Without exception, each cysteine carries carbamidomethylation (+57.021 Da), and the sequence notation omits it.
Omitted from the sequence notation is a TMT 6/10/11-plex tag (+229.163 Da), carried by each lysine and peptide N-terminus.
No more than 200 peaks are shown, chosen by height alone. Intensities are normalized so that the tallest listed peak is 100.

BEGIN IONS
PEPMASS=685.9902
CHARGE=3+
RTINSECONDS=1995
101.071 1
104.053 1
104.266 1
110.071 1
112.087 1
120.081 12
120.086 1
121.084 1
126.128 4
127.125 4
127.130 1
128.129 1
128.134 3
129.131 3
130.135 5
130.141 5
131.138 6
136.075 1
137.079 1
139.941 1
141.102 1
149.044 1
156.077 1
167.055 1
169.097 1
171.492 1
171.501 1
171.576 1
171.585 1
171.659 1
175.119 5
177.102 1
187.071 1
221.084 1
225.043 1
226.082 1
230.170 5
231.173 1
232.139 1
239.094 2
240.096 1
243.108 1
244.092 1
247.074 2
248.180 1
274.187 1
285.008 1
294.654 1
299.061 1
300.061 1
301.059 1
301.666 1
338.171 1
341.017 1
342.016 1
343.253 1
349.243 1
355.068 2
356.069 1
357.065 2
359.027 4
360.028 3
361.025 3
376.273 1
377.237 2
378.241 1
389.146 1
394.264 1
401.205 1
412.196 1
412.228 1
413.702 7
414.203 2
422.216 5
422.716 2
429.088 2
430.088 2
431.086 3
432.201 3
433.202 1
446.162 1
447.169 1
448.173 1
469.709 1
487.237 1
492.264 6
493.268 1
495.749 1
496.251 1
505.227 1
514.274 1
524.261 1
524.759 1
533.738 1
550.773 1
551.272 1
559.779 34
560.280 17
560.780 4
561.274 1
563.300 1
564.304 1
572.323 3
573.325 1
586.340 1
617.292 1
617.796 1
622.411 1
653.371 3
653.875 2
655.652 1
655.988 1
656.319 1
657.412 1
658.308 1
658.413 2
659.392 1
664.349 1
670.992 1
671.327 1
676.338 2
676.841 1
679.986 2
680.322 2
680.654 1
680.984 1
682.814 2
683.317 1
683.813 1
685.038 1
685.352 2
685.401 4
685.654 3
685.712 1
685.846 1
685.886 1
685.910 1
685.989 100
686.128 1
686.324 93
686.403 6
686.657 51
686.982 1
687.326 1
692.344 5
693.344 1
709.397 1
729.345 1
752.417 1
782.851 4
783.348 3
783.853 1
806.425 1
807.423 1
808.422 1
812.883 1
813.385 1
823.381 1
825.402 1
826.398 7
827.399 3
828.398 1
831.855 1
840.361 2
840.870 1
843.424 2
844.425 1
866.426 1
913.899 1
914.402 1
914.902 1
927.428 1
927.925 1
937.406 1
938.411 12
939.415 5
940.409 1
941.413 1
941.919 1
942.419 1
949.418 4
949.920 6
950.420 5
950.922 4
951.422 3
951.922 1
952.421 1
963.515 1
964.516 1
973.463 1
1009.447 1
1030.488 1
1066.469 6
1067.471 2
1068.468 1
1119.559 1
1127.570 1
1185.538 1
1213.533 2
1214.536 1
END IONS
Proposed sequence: FDAEMDAGFPASRPCR
Confidence: high
Modified residues: only the fixed ones
Monoisotopic mass: 2054.9505 Da
Explained intensity: 79%
Bonds covered: 13 of 15
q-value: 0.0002
Organism: Oceanidesulfovibrio marinus
Residues whose order the peaks leave open: P10-A11, P14-C15
Assignments: 104.053 (immonium M), 112.087 (immonium R-NH3), 120.081 (immonium F), 121.084 (immonium F+i), 126.128 (tag reporter), 127.125 (tag reporter), 127.130 (tag reporter), 128.129 (tag reporter), 128.134 (tag reporter), 129.131 (tag reporter), 130.135 (tag reporter), 130.141 (tag reporter), 131.138 (tag reporter), 141.102 (internal PA-CO), 169.097 (internal PA), 175.119 (y1), 187.071 (internal DA), 230.170 (tag ion), 231.173 (tag ion+i), 244.092 (internal DAG), 247.074 (internal MD), 294.654 (y4²⁺), 338.171 (y5²⁺), 349.243 (a1), 377.237 (b1), 378.241 (b1+i), 412.228 (internal PASR), 413.702 (y7-NH3²⁺), 414.203 (y7-NH3²⁺+i), 422.216 (y7²⁺), 422.716 (y7²⁺+i), 432.201 (y3), 433.202 (y3+i), 487.237 (y8-NH3²⁺), 492.264 (b2), 493.268 (b2+i), 495.749 (y8²⁺), 496.251 (y8²⁺+i), 524.261 (y9²⁺), 524.759 (y9²⁺+i), 550.773 (y10-H2O²⁺), 551.272 (y10-H2O²⁺+i), 559.779 (y10²⁺), 560.280 (y10²⁺+i), 560.780 (y10²⁺+2i), 563.300 (b3), 564.304 (b3+i), 617.292 (y11²⁺), 617.796 (y11²⁺+i), 658.308 (y5-NH3), 664.349 (a4), 679.986 (precursor-H2O³⁺), 680.322 (precursor-H2O³⁺+i), 680.654 (precursor-H2O³⁺+2i), 680.984 (precursor-H2O³⁺+3i), 682.814 (y12²⁺), 683.317 (y12²⁺+i), 683.813 (y12²⁺+2i), 685.989 (precursor³⁺), 686.324 (precursor³⁺+i), 686.657 (precursor³⁺+2i), 692.344 (b4), 693.344 (b4+i), 729.345 (y6-NH3), 782.851 (y14²⁺), 783.348 (y14²⁺+i), 783.853 (y14²⁺+2i), 812.883 (b13²⁺), 813.385 (b13²⁺+i), 823.381 (b5), 826.398 (y7-NH3), 827.399 (y7-NH3+i), 828.398 (y7-NH3+2i), 831.855 (y15-NH3²⁺), 840.361 (y15²⁺), 840.870 (y15²⁺+i), 843.424 (y7), 844.425 (y7+i), 938.411 (b6), 939.415 (b6+i), 973.463 (y8-NH3), 1009.447 (b7), 1030.488 (y9-NH3), 1066.469 (b8), 1067.471 (b8+i), 1068.468 (b8+2i), 1185.538 (a9), 1213.533 (b9), 1214.536 (b9+i)

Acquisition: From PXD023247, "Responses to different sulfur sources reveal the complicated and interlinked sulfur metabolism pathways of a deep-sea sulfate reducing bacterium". The sample was obtained from Oceanidesulfovibrio marinus. Cells lysed by sonication in 8 M urea; reduced, alkylated, trypsin digested; TMT labelled, pooled; high-pH reverse-phase fractionation; nanoLC-MS/MS on Q Exactive Plus, NSI positive mode, data-dependent acquisition. Proteolysis: trypsin. Mass spectrometer: Q Exactive Plus. Fragmentation method: HCD.